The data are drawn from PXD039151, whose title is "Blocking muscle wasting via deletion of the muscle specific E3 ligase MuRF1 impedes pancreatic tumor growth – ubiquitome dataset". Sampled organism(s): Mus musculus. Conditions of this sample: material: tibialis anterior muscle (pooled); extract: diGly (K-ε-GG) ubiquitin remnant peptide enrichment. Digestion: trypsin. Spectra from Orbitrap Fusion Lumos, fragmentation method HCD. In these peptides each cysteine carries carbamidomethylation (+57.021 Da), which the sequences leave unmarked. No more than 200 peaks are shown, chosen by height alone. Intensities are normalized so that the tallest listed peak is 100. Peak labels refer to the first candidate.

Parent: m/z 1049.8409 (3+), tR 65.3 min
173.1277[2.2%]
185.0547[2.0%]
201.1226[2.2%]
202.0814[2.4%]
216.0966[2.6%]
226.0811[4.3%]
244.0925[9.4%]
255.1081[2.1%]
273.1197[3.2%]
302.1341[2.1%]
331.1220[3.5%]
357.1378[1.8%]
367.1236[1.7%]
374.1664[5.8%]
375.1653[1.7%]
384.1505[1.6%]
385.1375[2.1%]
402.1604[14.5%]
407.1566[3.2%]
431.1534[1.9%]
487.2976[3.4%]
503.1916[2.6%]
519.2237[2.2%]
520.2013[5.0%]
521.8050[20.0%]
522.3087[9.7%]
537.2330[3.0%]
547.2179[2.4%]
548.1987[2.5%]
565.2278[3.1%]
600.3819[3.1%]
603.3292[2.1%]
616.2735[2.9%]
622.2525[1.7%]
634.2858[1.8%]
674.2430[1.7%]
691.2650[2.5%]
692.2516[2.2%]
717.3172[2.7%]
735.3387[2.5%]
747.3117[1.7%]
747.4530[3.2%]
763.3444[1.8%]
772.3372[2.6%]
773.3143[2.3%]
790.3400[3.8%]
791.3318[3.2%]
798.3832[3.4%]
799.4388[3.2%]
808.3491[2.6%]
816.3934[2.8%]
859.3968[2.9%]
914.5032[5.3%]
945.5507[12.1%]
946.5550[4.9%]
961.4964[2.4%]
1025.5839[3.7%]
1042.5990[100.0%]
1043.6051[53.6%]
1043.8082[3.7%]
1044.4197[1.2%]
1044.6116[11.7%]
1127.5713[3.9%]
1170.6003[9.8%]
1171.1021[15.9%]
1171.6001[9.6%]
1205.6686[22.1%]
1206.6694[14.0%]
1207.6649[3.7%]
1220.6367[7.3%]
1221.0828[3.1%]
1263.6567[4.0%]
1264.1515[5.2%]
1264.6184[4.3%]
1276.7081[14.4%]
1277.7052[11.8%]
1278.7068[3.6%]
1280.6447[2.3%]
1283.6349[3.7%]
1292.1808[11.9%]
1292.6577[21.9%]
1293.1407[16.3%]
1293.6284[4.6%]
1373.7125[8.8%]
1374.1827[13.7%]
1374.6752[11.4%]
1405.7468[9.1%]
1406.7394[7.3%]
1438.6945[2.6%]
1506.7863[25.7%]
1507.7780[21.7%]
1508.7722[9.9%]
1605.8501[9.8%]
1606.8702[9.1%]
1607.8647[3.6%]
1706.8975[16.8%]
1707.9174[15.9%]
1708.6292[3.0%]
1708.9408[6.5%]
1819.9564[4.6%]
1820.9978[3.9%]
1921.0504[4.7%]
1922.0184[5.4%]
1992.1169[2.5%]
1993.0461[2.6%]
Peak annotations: 173.1277: int. TV-CO, 201.1226: int. TV, 202.0814: int. SN, 216.0966: int. NE-CO, 226.0811: int. NE-H2O, 244.0925: int. NE, 255.1081: b3-H2O, 273.1197: b3, 302.1341: int. TEA, 374.1664: a4, 384.1505: b4-H2O, 385.1375: b4-NH3, 402.1604: b4, 407.1566: int. NEY, 487.2976: y4, 521.8050: y9 2+, 522.3087: y9 2+ M+1, 537.2330: a5, 547.2179: b5-H2O, 548.1987: b5-NH3, 565.2278: b5, 600.3819: y5, 603.3292: y10 2+, 622.2525: b6, 691.2650: b7-H2O, 692.2516: b7-NH3, 747.4530: y6, 790.3400: b8-H2O, 791.3318: b8-NH3, 808.3491: b8, 945.5507: y8, 946.5550: y8 M+1, 1025.5839: y9-NH3, 1042.5990: y9, 1043.6051: y9 M+1, 1044.6116: y9 M+2, 1170.6003: y21 2+, 1171.1021: y21 2+ M+1, 1171.6001: y21 2+ M+2, 1205.6686: y10, 1206.6694: y10 M+1, 1207.6649: y10 M+2, 1263.6567: y23 2+, 1264.1515: y23 2+ M+1, 1276.7081: y11, 1277.7052: y11 M+1, 1278.7068: y11 M+2, 1283.6349: y24-NH3 2+, 1292.1808: y24 2+, 1373.7125: y25 2+, 1405.7468: y12, 1406.7394: y12 M+1, 1506.7863: y13, 1507.7780: y13 M+1, 1508.7722: y13 M+2, 1605.8501: y14, 1706.8975: y15, 1921.0504: y17, 1992.1169: y18
Sequence: ASNEYGSVSCTATLTVTEAYPPTFLSRPK, fairly high
Mods: only the fixed ones
Theoretical neutral mass: 3146.5230 Da
Bond coverage: 18 of 28
Order not fixed by the main ion series: A1-N3, S7-V8, S9-T11, T13-L14, P22-T23, S26-K29